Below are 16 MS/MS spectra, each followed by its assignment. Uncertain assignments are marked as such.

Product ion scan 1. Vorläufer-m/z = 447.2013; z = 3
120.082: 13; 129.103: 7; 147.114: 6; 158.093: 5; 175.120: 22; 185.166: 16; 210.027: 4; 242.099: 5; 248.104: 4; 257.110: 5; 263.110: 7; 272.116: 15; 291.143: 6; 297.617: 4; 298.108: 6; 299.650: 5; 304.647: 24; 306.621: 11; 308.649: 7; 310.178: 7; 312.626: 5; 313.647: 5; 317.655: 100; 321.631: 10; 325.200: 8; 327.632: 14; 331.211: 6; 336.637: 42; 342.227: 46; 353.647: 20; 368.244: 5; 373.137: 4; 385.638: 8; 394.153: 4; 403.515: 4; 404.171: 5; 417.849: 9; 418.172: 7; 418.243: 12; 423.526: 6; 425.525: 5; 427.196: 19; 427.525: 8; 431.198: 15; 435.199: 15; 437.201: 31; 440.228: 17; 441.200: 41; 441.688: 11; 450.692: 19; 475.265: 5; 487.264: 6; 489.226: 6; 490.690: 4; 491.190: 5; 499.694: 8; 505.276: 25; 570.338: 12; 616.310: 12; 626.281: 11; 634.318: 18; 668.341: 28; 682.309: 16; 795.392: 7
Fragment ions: 175.120 is y1, 331.211 is y3, 418.243 is y4, 505.276 is y5, 336.637 is y6++, 394.153 is y7++, 450.692 is y8++, 423.526 is y11+++, 325.200 is b3, 440.228 is b4, 668.341 is b6, 418.172 is b7++, 158.093 is y1-NH3, 487.264 is y5-H2O, 327.632 is y6-H2O++, 385.638 is y7-NH3++, 441.688 is y8-H2O++, 499.694 is y9-NH3++, 441.200 is p-H2O+++
Proposed peptides:
1) APRDLDESSGVR with a calcium ion in place of two protons (+37.947 Da) (unlocalised) | 90%

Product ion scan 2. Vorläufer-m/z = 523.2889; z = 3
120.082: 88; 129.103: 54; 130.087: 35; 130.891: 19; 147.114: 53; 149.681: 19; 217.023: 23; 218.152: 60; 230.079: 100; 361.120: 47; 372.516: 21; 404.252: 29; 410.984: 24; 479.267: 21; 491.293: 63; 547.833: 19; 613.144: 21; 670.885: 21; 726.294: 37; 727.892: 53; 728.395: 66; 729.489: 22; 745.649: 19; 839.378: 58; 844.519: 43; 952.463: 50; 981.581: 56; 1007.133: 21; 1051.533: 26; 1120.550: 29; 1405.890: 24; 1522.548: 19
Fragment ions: 147.114 is y1, 218.152 is y2, 404.252 is y4, 729.489 is y7, 844.519 is y8, 981.581 is y9, 491.293 is y9++, 547.833 is y10++, 727.892 is y13++, 839.378 is b7, 952.463 is b8, 129.103 is y1-H2O, 130.087 is y1-NH3, 230.079 is int N[Deamidated]N, 361.120 is int N[Deamidated]NM, 479.267 is int LHDL, 728.395 is y13++ M+1
Proposed peptides:
1) LN[Deamidated]NMLHDLIVSVAK | 75%
2) LNN[Deamidated]MLHDLIVSVAK | 20%

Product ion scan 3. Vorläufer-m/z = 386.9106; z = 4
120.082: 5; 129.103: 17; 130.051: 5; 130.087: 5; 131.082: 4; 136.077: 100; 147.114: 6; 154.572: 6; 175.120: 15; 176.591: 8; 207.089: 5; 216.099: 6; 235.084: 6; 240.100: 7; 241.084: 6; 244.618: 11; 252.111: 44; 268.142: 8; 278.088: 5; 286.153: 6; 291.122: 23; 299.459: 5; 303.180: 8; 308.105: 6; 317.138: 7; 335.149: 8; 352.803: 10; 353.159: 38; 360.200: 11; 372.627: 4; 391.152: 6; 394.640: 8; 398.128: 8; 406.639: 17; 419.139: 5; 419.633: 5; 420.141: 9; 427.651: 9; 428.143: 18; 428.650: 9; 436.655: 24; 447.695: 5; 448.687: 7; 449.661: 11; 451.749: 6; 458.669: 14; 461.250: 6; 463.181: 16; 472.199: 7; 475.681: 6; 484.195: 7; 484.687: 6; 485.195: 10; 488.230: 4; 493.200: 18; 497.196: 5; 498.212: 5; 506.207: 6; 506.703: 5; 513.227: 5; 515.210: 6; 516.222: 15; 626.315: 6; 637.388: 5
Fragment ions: 175.120 is y1, 303.180 is y2, 360.200 is y3, 461.250 is y4, 394.640 is y6++, 458.669 is y7++, 515.210 is y8++, 252.111 is b2, 353.159 is b3, 516.222 is b4, 286.153 is y2-NH3, 449.661 is y7-H2O++, 506.207 is y8-H2O++, 506.703 is y8-NH3++, 235.084 is b2-NH3, 335.149 is b3-H2O, 498.212 is b4-H2O, 488.230 is a4, 216.099 is int NT, 136.077 is Y immonium
Proposed peptides:
1) HNTYLQEC[Carbamidomethyl]TGQR and a calcium ion in place of two protons (+37.947 Da), position not fixed by the fragments | 90%

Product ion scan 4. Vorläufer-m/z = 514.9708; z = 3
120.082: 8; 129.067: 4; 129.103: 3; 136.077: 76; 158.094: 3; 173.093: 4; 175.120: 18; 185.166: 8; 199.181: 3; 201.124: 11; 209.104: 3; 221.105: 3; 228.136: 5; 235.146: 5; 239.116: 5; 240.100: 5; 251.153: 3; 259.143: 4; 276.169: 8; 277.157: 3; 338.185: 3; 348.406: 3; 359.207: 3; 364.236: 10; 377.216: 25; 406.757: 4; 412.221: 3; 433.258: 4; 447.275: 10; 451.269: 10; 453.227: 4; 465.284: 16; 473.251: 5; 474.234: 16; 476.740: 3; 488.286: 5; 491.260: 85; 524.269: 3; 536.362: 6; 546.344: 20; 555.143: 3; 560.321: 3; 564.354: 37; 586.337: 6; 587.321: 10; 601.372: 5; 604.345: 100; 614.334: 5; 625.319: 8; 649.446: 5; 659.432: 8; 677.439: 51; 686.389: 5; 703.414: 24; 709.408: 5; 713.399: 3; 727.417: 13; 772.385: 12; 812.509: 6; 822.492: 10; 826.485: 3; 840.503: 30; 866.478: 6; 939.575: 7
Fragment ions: 175.120 is y1, 276.169 is y2, 377.216 is y3, 491.260 is y4, 604.345 is y5, 703.414 is y6, 866.478 is y7, 364.236 is b3, 465.284 is b4, 564.354 is b5, 677.439 is b6, 840.503 is b7, 939.575 is b8, 158.094 is y1-NH3, 259.143 is y2-NH3, 359.207 is y3-H2O, 473.251 is y4-H2O, 474.234 is y4-NH3, 586.337 is y5-H2O, 587.321 is y5-NH3, 686.389 is y6-NH3, 447.275 is b4-H2O, 546.344 is b5-H2O, 659.432 is b6-H2O, 822.492 is b7-H2O, 199.181 is a2, 536.362 is a5, 649.446 is a6, 812.509 is a7, 201.124 is int TV, 221.105 is int HT-H2O, 228.136 is int LN, 239.116 is int HT, 251.153 is int IH, 277.157 is int LY, 338.185 is int HTV, 451.269 is int IHTV, 136.077 is Y immonium
Proposed peptides:
1) IIHTVLYVLNTTR | 99%
Error: -1.5 ppm | Cleavages seen: 10 of 12 | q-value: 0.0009

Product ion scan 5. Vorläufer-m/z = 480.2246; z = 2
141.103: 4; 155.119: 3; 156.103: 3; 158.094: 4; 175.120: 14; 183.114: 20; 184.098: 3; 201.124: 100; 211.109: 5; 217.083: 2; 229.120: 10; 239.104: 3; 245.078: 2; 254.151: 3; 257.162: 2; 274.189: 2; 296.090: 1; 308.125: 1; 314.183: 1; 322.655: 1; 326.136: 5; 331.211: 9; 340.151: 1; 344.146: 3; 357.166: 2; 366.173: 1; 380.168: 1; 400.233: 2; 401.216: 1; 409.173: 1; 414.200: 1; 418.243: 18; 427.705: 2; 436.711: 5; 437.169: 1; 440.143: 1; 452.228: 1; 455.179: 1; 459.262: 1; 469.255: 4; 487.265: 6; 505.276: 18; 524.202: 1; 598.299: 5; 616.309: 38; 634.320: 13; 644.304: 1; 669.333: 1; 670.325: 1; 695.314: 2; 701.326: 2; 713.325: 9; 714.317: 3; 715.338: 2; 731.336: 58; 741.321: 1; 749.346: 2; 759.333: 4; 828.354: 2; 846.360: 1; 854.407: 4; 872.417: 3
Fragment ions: 175.120 is y1, 274.189 is y2, 331.211 is y3, 418.243 is y4, 505.276 is y5, 616.309 is y6, 731.336 is y7, 366.173 is y7++, 229.120 is b2, 344.146 is b3, 455.179 is b4, 158.094 is y1-NH3, 257.162 is y2-NH3, 314.183 is y3-NH3, 400.233 is y4-H2O, 401.216 is y4-NH3, 487.265 is y5-H2O, 598.299 is y6-H2O, 713.325 is y7-H2O, 357.166 is y7-H2O++, 414.200 is y8-NH3++, 211.109 is b2-H2O, 326.136 is b3-H2O, 437.169 is b4-H2O, 524.202 is b5-H2O, 201.124 is a2, 340.151 is int LDE[Dehydrated]
Proposed peptides:
1) DLDE[Dehydrated]SSGVR | 75%
2) DLD[Dehydrated]ESSGVR | 15%

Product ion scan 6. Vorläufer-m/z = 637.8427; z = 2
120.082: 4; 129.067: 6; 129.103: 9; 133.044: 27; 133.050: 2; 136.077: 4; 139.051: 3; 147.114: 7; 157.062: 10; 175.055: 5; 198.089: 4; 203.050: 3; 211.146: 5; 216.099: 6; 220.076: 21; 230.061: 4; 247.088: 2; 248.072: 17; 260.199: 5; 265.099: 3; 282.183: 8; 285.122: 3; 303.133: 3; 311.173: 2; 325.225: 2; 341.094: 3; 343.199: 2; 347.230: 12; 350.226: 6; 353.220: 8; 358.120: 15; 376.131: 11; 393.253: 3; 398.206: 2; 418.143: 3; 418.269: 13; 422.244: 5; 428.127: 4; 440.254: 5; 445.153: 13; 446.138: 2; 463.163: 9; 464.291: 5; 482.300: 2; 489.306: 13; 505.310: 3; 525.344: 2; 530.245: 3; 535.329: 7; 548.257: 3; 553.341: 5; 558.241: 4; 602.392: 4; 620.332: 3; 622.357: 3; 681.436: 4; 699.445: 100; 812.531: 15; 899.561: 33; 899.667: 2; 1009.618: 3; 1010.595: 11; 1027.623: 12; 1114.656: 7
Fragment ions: 147.114 is y1, 260.199 is y2, 347.230 is y3, 418.269 is y4, 489.306 is y5, 602.392 is y6, 699.445 is y7, 350.226 is y7++, 812.531 is y8, 899.561 is y9, 1027.623 is y10, 1114.656 is y11, 248.072 is b2, 376.131 is b3, 463.163 is b4, 129.103 is y1-H2O, 681.436 is y7-H2O, 1009.618 is y10-H2O, 1010.595 is y10-NH3, 505.310 is y10-H2O++, 230.061 is b2-H2O, 358.120 is b3-H2O, 445.153 is b4-H2O, 446.138 is b4-NH3, 558.241 is b5-H2O, 133.044 is a1, 220.076 is a2, 198.089 is int SQ-H2O, 211.146 is int LP, 216.099 is int SQ, 282.183 is int PLA, 285.122 is int SQS-H2O, 303.133 is int SQS, 343.199 is int LAAS, 353.220 is int PLAA, 440.254 is int PLAAS, 553.341 is int PLAASL
Proposed peptides:
1) C[Carbamidomethyl]SQSLPLAASLK | 99%
Error: +0.6 ppm | Cleavages seen: 11 of 11 | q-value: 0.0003

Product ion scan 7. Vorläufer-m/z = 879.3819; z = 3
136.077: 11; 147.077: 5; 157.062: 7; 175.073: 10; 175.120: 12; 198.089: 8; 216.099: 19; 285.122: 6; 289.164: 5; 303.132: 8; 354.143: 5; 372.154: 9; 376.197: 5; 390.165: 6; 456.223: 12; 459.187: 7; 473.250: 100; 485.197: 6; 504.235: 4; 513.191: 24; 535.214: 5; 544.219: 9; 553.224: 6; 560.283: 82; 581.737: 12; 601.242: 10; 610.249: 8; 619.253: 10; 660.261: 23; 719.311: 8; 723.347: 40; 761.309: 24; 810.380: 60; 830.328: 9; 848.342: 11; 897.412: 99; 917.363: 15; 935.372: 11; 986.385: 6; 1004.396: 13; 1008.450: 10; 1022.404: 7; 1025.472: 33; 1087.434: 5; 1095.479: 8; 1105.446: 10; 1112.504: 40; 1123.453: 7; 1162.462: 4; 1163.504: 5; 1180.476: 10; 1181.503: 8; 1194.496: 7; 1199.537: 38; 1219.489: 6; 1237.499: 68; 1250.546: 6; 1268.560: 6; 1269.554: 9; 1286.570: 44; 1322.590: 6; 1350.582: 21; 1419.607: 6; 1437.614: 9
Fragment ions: 175.120 is y1, 289.164 is y2, 376.197 is y3, 473.250 is y4, 560.283 is y5, 723.347 is y6, 810.380 is y7, 897.412 is y8, 1025.472 is y9, 1112.504 is y10, 1199.537 is y11, 1286.570 is y12, 513.191 is b4, 660.261 is b5, 761.309 is b6, 848.342 is b7, 935.372 is b8, 1022.404 is b9, 1123.453 is b10, 1180.476 is b11, 1237.499 is b12, 619.253 is b12++, 1350.582 is b13, 1437.614 is b14, 719.311 is b14++, 456.223 is y4-NH3, 1008.450 is y9-NH3, 504.235 is y9-H2O++, 1095.479 is y10-NH3, 1268.560 is y12-H2O, 1269.554 is y12-NH3, 372.154 is b6-H2O++, 830.328 is b7-H2O, 917.363 is b8-H2O, 459.187 is b8-H2O++, 1004.396 is b9-H2O, 1105.446 is b10-H2O, 553.224 is b10-H2O++, 1162.462 is b11-H2O, 581.737 is b11-H2O++, 1219.489 is b12-H2O, 610.249 is b12-H2O++, 1419.607 is b14-H2O, 485.197 is a4, 1322.590 is a13, 147.077 is int SS-CO, 157.062 is int SS-H2O, 175.073 is int SS, 198.089 is int SQ-H2O, 216.099 is int SQ, 285.122 is int SSQ-H2O, 303.132 is int SSQ, 390.165 is int SSSQ, 136.077 is Y immonium
Proposed peptides:
1) [Carbamyl]-SNMHFTSSSTGGLSSSQSSYSPSNR | 70%

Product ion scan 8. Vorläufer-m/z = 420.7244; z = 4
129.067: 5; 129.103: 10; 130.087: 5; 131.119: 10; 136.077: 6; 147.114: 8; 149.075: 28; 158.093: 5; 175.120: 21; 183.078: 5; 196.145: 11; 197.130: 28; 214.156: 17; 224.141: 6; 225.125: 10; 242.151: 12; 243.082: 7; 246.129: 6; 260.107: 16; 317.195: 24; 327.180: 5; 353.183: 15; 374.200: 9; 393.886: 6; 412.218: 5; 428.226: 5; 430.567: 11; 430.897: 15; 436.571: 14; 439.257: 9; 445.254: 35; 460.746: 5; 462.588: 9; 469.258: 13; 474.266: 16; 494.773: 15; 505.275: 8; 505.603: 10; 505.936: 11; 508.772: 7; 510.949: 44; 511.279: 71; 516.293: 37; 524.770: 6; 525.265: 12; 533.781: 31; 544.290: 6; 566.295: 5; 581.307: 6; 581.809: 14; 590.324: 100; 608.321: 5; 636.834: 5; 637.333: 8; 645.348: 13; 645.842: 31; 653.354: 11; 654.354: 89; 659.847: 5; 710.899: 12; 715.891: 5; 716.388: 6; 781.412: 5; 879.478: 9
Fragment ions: 175.120 is y1, 317.195 is y3, 445.254 is y4, 516.293 is y5, 653.354 is y6, 327.180 is y6++, 781.412 is y7, 469.258 is y8++, 533.781 is y9++, 590.324 is y10++, 393.886 is y10+++, 654.354 is y11++, 436.571 is y11+++, 710.899 is y12++, 474.266 is y12+++, 260.107 is b2, 158.093 is y1-NH3, 428.226 is y4-NH3, 460.746 is y8-NH3++, 525.265 is y9-NH3++, 581.809 is y10-NH3++, 645.348 is y11-H2O++, 645.842 is y11-NH3++, 243.082 is b2-NH3, 214.156 is int QL-CO, 242.151 is int QL
Proposed peptides:
1) MQLQLERQHAQAAR | 99%
Error: -0.0 ppm | Cleavages seen: 11 of 13 | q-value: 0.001

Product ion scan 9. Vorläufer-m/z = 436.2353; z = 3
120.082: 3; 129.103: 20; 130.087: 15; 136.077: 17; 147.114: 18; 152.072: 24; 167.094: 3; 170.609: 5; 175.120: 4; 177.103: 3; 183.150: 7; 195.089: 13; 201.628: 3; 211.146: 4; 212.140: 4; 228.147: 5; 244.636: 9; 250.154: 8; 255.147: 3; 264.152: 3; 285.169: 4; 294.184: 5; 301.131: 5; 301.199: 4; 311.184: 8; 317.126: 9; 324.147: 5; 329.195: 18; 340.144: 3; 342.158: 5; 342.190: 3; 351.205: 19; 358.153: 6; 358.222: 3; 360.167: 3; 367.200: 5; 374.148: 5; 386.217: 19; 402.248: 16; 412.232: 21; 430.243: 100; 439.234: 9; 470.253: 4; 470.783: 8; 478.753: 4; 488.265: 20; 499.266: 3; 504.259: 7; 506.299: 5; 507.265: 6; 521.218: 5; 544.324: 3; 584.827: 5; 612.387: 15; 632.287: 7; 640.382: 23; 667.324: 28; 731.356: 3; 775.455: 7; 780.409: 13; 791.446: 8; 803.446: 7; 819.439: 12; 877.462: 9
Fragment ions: 147.114 is y1, 294.184 is y2, 351.205 is y3, 504.259 is y4, 667.324 is y5, 780.409 is y6, 877.462 is y7, 439.234 is y7++, 228.147 is b2, 329.195 is b3, 430.243 is b4, 264.152 is b5++, 640.382 is b6, 803.446 is b7, 478.753 is b8++, 507.265 is b9++, 129.103 is y1-H2O, 130.087 is y1-NH3, 311.184 is b3-H2O, 412.232 is b4-H2O, 255.147 is b5-H2O++, 301.199 is a3, 402.248 is a4, 612.387 is a6, 775.455 is a7, 183.150 is int PL-CO, 211.146 is int PL, 317.126 is int YH[Oxidation], 358.153 is int H[Oxidation]GF, 374.148 is int YH[Oxidation]G, 521.218 is int YH[Oxidation]GF, 731.356 is int PLYH[Oxidation]GF, 120.082 is F immonium, 136.077 is Y immonium
Proposed peptides:
1) RATTPLYH[Oxidation]GFK | 25%

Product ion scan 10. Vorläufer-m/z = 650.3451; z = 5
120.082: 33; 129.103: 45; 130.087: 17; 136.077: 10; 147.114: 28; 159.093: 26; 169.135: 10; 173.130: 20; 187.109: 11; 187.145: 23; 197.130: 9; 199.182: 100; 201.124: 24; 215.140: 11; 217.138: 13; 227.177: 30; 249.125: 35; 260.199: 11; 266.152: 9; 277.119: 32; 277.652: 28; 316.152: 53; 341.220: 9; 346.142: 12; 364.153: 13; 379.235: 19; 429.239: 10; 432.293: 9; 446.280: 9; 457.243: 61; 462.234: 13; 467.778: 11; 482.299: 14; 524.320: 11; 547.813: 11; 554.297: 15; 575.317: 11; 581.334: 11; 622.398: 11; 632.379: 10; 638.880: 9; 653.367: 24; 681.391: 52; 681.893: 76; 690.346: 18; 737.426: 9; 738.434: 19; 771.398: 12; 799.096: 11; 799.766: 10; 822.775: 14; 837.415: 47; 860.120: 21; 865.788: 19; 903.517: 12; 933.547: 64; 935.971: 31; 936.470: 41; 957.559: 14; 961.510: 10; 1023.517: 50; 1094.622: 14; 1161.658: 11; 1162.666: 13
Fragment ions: 147.114 is y1, 260.199 is y2, 446.280 is y3, 957.559 is y8, 1094.622 is y9, 547.813 is y9++, 935.971 is y15++, 799.096 is y20+++, 822.775 is y21+++, 865.788 is y22+++, 457.243 is b4, 554.297 is b5, 277.652 is b5++, 653.367 is b6, 129.103 is y1-H2O, 130.087 is y1-NH3, 136.077 is Y immonium, 159.093 is W immonium, 936.470 is y15++ M+1
Proposed peptides:
1) NKDVPVEALTT[Dehydrated]VKPYC[Carbamidomethyl]NEIHAQAQLWLK | 15%
2) NKDVPVEALT[Dehydrated]TVKPYC[Carbamidomethyl]NEIHAQAQLWLK | 15%
3) NKDVPVE[Dehydrated]ALTTVKPYC[Carbamidomethyl]NEIHAQAQLWLK | 5%

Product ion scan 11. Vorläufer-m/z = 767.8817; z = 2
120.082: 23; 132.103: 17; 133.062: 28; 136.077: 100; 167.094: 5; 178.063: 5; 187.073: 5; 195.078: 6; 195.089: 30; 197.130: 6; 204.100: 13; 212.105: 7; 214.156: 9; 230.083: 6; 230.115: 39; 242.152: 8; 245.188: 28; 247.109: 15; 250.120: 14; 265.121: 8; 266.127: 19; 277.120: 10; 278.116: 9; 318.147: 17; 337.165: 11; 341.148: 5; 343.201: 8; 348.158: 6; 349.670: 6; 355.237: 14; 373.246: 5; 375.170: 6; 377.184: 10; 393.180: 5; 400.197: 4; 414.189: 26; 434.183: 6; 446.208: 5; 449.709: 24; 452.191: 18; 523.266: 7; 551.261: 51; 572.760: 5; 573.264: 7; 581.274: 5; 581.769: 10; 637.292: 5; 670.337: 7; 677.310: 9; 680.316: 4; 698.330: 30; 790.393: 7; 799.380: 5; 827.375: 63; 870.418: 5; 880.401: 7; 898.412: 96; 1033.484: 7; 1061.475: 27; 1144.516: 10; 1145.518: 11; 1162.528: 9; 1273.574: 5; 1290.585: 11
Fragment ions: 132.103 is y1, 245.188 is y2, 373.246 is y3, 195.089 is b2, 266.127 is b3, 337.165 is b4, 452.191 is b5, 551.261 is b6, 698.330 is b7, 349.670 is b7++, 827.375 is b8, 414.189 is b8++, 898.412 is b9, 449.709 is b9++, 1061.475 is b10, 1162.528 is b11, 581.769 is b11++, 1290.585 is b12, 355.237 is y3-H2O, 434.183 is b5-H2O, 680.316 is b7-H2O, 880.401 is b9-H2O, 1144.516 is b11-H2O, 572.760 is b11-H2O++, 167.094 is a2, 523.266 is a6, 670.337 is a7, 799.380 is a8, 870.418 is a9, 1033.484 is a10, 187.073 is int AD, 212.105 is int TQ-H2O, 214.156 is int QL-CO, 230.115 is int TQ, 242.152 is int QL, 247.109 is int YT-H2O, 265.121 is int YT, 277.120 is int FE, 343.201 is int TQL, 348.158 is int FEA, 375.170 is int YTQ-H2O, 393.180 is int YTQ, 120.082 is F immonium, 136.077 is Y immonium, 1145.518 is b11-H2O M+1
Proposed peptides:
1) GHAADVFEAYTQLL | 99%
Error: +1.6 ppm | Cleavages seen: 12 of 13 | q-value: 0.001

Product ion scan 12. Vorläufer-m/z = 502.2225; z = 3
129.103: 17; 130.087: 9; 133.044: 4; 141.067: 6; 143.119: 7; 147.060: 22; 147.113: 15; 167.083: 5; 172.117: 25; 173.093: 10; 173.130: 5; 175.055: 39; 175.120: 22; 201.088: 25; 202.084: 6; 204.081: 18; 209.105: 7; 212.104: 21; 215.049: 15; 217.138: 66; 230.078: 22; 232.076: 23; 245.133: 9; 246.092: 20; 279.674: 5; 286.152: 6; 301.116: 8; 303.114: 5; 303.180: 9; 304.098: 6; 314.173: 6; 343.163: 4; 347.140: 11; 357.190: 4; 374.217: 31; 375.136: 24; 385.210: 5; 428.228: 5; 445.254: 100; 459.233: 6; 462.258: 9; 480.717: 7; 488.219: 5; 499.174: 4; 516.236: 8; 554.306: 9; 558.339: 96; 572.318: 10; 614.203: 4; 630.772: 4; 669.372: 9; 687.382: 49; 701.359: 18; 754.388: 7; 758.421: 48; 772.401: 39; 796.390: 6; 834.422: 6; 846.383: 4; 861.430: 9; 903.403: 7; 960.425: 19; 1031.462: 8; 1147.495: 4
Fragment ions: 147.113 is y1, 462.258 is y4, 846.383 is y7, 903.403 is y8, 960.425 is y9, 480.717 is y9++, 1031.462 is y10, 516.236 is y10++, 630.772 is y12++, 245.133 is b2, 129.103 is y1-H2O, 130.087 is y1-NH3, 217.138 is a2, 133.044 is C(cam) immonium
Proposed peptides:
1) MINDAGGSC[Carbamidomethyl]HN[Deamidated]TVK | 90%
Error: +0.7 ppm | Cleavages seen: 7 of 13 | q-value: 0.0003

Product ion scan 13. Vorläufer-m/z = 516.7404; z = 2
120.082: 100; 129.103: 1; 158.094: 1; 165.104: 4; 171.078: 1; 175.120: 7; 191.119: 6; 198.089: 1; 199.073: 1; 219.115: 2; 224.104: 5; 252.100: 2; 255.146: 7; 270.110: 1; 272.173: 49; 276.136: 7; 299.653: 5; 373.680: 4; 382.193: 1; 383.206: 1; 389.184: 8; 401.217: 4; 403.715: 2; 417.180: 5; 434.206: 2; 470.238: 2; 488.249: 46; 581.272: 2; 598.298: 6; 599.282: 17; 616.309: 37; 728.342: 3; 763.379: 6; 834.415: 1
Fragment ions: 175.120 is y1, 272.173 is y2, 401.217 is y3, 488.249 is y4, 616.309 is y5, 763.379 is y6, 382.193 is y6++, 834.415 is y7, 199.073 is b2, 270.110 is b3, 417.180 is b4, 158.094 is y1-NH3, 255.146 is y2-NH3, 383.206 is y3-H2O, 470.238 is y4-H2O, 598.298 is y5-H2O, 599.282 is y5-NH3, 299.653 is y5-H2O++, 373.680 is y6-NH3++, 252.100 is b3-H2O, 171.078 is a2, 389.184 is a4, 191.119 is int AF-CO, 219.115 is int AF, 276.136 is int FQ, 434.206 is int SAFQ, 120.082 is F immonium
Proposed peptides:
1) [Glu->pyro-Glu]-ESAFQSEPR | 75%

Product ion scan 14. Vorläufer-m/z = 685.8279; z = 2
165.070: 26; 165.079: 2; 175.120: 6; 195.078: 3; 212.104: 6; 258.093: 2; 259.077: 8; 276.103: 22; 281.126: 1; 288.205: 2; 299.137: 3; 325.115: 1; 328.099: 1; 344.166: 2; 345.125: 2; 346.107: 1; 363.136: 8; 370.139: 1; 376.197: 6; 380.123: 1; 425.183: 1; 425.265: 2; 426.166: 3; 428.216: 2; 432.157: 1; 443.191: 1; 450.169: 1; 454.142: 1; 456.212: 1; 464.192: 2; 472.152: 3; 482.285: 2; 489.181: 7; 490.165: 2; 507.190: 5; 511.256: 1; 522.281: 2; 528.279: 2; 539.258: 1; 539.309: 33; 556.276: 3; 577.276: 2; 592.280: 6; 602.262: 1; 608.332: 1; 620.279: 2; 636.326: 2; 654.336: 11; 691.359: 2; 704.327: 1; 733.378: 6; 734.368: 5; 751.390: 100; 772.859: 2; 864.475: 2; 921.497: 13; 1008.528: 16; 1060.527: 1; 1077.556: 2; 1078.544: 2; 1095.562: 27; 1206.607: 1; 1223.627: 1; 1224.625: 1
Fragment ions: 175.120 is y1, 288.205 is y2, 425.265 is y3, 482.285 is y4, 539.309 is y5, 654.336 is y6, 751.390 is y7, 376.197 is y7++, 864.475 is y8, 921.497 is y9, 1008.528 is y10, 1095.562 is y11, 1223.627 is y12, 276.103 is b2, 363.136 is b3, 450.169 is b4, 507.190 is b5, 620.279 is b6, 522.281 is y5-NH3, 734.368 is y7-NH3, 1077.556 is y11-H2O, 1078.544 is y11-NH3, 212.104 is b2-CH4SO, 258.093 is b2-H2O, 259.077 is b2-NH3, 299.137 is b3-CH4SO, 345.125 is b3-H2O, 346.107 is b3-NH3, 432.157 is b4-H2O, 443.191 is b5-CH4SO, 489.181 is b5-H2O, 490.165 is b5-NH3, 556.276 is b6-CH4SO, 602.262 is b6-H2O, 592.280 is a6, 464.192 is int PN[Deamidated]GGH, 577.276 is int PN[Deamidated]GGHI, 1224.625 is y12 M+1
Proposed peptides:
1) M[Oxidation]QSSGIPN[Deamidated]GGHIR | 99%
Error: +0.3 ppm | Cleavages seen: 12 of 12 | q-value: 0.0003

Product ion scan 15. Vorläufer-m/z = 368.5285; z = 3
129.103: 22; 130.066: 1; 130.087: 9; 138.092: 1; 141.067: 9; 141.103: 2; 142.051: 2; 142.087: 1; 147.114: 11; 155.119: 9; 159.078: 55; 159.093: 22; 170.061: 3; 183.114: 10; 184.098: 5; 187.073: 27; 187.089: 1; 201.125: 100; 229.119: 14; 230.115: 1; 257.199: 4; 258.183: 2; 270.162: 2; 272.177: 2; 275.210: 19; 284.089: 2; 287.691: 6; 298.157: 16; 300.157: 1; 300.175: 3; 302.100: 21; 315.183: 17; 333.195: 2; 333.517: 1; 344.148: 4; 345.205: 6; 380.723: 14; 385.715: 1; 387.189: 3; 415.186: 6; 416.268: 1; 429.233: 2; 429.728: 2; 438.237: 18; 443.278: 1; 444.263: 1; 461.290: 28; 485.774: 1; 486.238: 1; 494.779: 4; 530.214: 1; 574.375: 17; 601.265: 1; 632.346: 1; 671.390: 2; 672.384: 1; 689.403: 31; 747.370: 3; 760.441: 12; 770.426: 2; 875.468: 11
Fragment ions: 147.114 is y1, 275.210 is y2, 461.290 is y3, 574.375 is y4, 287.691 is y4++, 689.403 is y5, 345.205 is y5++, 760.441 is y6, 380.723 is y6++, 875.468 is y7, 438.237 is y7++, 494.779 is y8++, 229.119 is b2, 344.148 is b3, 415.186 is b4, 530.214 is b5, 129.103 is y1-H2O, 130.087 is y1-NH3, 257.199 is y2-H2O, 258.183 is y2-NH3, 443.278 is y3-H2O, 444.263 is y3-NH3, 671.390 is y5-H2O, 429.233 is y7-H2O++, 429.728 is y7-NH3++, 485.774 is y8-H2O++, 201.125 is a2, 387.189 is a4, 159.078 is int DA-CO, 187.073 is int DA, 272.177 is int IW-CO, 300.157 is int LDA, 300.175 is int IW, 302.100 is int DAD, 315.183 is int WK, 486.238 is int ADIW, 159.093 is W immonium
Proposed peptides:
1) N[Deamidated]LDADIWKK | 99%
Error: -2.0 ppm | Cleavages seen: 8 of 8 | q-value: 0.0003

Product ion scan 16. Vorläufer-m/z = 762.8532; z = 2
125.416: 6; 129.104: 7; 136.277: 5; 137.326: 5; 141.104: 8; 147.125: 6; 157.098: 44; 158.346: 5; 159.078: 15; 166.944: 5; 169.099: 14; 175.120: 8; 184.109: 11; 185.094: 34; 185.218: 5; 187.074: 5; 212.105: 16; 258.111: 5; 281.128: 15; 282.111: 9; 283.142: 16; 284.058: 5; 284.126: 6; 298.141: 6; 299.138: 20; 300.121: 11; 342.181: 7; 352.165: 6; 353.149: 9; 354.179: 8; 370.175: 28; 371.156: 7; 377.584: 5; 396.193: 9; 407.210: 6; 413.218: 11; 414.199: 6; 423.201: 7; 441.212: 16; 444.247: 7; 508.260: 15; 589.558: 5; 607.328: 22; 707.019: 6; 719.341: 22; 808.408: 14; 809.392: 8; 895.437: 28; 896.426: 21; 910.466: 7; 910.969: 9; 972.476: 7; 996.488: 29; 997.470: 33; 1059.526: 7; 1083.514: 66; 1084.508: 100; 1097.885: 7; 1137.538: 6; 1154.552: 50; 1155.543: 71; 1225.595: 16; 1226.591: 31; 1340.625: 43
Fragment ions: 175.120 is y1, 407.210 is y3, 508.260 is y4, 607.328 is y5, 809.392 is y7, 896.426 is y8, 997.470 is y9, 1084.508 is y10, 1155.543 is y11, 1226.591 is y12, 1340.625 is y13, 719.341 is y14++, 185.094 is b2, 299.138 is b3, 370.175 is b4, 441.212 is b5, 396.193 is y7-H2O++, 1137.538 is y11-H2O, 281.128 is b3-H2O, 282.111 is b3-NH3, 352.165 is b4-H2O, 353.149 is b4-NH3, 423.201 is b5-H2O, 157.098 is a2, 342.181 is a4, 413.218 is a5, 159.078 is int AS, 184.109 is int PN-CO, 212.105 is int PN, 283.142 is int PNA, 354.179 is int PNAA
Proposed peptides:
1) SPNAASTSSN[Deamidated]VTMTR | 85%
Error: +2.1 ppm | Cleavages seen: 12 of 14 | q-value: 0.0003

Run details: Proteins were cut into peptides with trypsin. Spectra were acquired by HCD fragmentation; the instrument was Orbitrap Exploris 480.